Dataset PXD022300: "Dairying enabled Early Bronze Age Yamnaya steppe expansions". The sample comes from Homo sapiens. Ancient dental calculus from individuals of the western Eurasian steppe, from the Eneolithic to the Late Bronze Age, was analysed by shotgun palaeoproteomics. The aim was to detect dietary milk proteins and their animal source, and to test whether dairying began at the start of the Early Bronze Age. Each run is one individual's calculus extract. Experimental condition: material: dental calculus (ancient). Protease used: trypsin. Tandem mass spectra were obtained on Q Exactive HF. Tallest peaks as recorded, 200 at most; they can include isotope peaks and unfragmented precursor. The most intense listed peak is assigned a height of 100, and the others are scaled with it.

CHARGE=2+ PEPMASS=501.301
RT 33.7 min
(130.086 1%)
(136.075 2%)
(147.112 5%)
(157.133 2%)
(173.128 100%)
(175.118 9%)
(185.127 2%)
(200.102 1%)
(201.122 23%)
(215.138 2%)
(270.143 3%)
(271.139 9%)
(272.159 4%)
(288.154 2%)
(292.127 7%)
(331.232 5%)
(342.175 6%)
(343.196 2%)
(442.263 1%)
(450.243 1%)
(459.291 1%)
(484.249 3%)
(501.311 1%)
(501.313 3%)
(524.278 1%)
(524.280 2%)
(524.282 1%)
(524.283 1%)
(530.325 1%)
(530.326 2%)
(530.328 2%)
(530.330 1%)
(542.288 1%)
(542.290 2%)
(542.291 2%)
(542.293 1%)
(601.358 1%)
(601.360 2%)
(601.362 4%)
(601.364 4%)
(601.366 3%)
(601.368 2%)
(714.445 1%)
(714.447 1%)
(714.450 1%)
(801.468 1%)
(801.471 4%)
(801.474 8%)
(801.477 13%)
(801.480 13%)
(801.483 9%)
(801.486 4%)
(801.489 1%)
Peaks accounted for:
- 147.112: y1 +K
- 801.489: y7
- 200.102: b2 +QA
- 271.139: b3 +A
- 342.175: b4 +A
- 130.086: y1-NH3
Putative IDs:
#1 QAAAREKVK as its M+1 isotope	tentative
Neutral mass: 1000.587 Da (M+1 peak)